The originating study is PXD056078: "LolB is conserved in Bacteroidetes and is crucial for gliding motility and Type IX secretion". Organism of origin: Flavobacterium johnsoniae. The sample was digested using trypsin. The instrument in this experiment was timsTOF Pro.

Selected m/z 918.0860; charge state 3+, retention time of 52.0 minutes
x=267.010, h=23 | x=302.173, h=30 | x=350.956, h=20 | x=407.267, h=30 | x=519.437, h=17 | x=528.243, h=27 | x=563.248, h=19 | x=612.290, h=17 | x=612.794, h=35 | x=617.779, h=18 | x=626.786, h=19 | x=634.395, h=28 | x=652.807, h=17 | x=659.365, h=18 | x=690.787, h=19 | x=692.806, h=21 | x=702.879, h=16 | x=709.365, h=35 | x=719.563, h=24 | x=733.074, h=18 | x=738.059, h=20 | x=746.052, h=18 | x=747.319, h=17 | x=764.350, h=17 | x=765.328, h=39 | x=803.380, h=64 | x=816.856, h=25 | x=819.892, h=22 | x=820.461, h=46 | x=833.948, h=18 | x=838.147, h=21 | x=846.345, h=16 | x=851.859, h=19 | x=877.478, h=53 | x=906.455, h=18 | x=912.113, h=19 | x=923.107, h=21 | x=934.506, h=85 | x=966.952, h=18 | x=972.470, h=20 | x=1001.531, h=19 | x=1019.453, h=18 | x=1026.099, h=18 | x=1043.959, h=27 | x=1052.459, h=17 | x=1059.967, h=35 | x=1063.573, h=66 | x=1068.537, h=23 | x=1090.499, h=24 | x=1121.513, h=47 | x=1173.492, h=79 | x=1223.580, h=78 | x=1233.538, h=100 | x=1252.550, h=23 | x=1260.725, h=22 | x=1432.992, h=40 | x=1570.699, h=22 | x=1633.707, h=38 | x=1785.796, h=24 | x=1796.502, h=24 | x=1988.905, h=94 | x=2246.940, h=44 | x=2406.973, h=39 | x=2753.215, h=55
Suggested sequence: SLTFGEEGPTTMMFC(cam)EGGGEQVFLK
Certainty: 90%
Modified residues: carbamidomethylation on C15
Elemental formula: C120H182N28O40S3
Explained intensity: 31%
Bonds covered: 9 of 24
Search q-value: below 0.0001
Organism: Flavobacterium johnsoniae
Measured neutral mass: 2751.236 Da
Assigned peaks:
* 407.267 = y3
* 634.395 = y5
* 820.461 = y7
* 877.478 = y8
* 934.506 = y9
* 1223.580 = y11
* 612.290 = y11^2+
* 1988.905 = y18
* 302.173 = b3
* 764.350 = b7
* 2246.940 = b21
* 1233.538 = b12-H2O